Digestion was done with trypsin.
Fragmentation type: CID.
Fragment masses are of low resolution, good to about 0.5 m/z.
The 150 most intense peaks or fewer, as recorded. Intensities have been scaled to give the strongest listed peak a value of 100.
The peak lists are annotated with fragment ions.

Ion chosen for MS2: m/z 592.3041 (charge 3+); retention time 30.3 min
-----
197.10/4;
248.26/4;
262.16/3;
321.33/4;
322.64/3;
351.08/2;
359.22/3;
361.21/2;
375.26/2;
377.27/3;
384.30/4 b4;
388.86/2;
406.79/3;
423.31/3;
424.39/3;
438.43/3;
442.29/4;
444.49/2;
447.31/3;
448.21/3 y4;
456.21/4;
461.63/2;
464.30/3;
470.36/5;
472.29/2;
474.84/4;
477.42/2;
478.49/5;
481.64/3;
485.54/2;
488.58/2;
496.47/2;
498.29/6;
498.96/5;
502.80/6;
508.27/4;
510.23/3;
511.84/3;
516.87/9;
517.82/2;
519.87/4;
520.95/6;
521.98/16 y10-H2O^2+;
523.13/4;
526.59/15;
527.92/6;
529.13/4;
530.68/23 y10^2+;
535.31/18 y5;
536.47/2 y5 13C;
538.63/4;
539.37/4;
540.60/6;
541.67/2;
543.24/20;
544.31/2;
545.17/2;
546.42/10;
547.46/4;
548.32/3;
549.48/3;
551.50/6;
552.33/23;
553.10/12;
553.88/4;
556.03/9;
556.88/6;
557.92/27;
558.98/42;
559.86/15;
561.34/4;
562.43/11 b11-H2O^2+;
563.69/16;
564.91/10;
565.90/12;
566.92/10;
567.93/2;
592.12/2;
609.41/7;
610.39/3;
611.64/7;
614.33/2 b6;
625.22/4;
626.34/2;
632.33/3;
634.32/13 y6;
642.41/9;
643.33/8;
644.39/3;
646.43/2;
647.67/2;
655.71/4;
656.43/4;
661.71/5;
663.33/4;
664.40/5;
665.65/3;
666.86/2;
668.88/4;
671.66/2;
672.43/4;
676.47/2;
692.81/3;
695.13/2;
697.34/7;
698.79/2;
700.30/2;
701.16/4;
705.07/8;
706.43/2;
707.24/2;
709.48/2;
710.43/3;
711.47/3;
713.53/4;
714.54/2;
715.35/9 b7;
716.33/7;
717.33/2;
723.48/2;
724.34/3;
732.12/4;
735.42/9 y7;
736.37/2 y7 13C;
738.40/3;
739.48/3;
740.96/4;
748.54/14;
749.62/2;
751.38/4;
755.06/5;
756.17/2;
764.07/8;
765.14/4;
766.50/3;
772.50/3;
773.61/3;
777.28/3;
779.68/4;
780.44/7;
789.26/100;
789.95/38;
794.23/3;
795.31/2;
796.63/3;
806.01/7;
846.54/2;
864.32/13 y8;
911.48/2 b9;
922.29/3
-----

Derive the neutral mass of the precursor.
The neutral mass is 1773.890 Da, from (m/z − 1.00728) × 3.

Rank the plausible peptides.
APSKETTPVETVSAETK (almost certain)

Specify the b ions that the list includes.
b4, b6, b7 and b9.